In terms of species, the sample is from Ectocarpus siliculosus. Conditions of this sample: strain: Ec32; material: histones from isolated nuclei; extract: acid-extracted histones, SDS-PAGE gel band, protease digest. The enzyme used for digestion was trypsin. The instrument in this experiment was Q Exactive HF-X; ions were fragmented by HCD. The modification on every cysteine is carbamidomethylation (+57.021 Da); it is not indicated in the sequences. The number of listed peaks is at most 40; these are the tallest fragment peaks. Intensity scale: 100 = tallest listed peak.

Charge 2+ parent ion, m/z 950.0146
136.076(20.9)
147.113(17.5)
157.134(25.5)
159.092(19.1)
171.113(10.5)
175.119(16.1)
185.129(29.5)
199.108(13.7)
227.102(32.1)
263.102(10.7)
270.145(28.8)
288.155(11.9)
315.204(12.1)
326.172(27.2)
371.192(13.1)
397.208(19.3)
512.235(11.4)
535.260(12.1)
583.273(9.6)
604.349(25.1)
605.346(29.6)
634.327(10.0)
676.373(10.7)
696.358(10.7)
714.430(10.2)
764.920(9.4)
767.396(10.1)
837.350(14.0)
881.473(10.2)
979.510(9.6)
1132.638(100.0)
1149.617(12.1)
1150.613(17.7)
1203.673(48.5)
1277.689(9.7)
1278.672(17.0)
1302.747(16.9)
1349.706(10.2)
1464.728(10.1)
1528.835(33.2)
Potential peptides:
* ALADPEVAPFLVTSELAR: 90%
Mods: none
Chemical formula: C86H139N21O27
Bonds covered: 6 of 17
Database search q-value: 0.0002
From protein: Peptidase M24 domain-containing protein (Esi_0137_0095, D8LER8)
Protein positions: 220-237
Species: Ectocarpus siliculosus
Neutral mass: 1898.015 Da
Annotated peaks: 1132.638 is y10 | 1203.673 is y11 | 1528.835 is y14 | 227.102 is internal-PE | 185.129 is b2 | 270.145 is internal-VTS-H2O | 326.172 is internal-PEV | 157.134 is a2 | 397.208 is internal-LADP | 1302.747 is y12 | 175.119 is y1 | 199.108 is internal-PE-CO | 371.192 is b4 | 288.155 is internal-VTS | 696.358 is b7 | 171.113 is internal-VA | 767.396 is b8 | 764.920 is y14++